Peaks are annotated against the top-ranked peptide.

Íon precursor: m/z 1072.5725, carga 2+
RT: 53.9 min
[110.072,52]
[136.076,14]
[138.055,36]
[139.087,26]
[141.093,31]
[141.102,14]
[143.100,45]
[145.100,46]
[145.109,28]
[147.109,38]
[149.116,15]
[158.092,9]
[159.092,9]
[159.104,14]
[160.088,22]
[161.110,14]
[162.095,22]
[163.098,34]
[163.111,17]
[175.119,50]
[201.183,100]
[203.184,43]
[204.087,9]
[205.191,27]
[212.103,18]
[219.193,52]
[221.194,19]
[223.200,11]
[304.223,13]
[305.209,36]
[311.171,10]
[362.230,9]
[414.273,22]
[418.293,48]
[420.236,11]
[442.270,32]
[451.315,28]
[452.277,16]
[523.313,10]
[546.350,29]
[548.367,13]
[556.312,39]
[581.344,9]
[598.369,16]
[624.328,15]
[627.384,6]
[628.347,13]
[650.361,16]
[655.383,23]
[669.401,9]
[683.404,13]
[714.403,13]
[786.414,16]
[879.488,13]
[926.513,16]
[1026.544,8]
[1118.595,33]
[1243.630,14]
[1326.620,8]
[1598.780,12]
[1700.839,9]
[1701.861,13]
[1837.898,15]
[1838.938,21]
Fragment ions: y1 175.12, y11 1118.60, y15 1598.78, b1 418.29, b2 546.35, b3 683.40, b6 1026.54, y1-NH3 158.09, immonium H 110.07, tag ion 305.21
Top hit: (+304.21)-LQHVEDGVLSMQVASAR [90%]
Chemical formula: C84[13C]7H154N27[15N]O29S | Error: -2.7 ppm | Backbone bonds with an ion: 5 of 16 | Species: Homo sapiens

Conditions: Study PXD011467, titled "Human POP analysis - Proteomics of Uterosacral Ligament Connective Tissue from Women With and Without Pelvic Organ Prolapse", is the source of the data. The sample is from Homo sapiens. Conditions of this sample: material: uterosacral ligament connective tissue. Protease used: trypsin. Instrument | Q Exactive.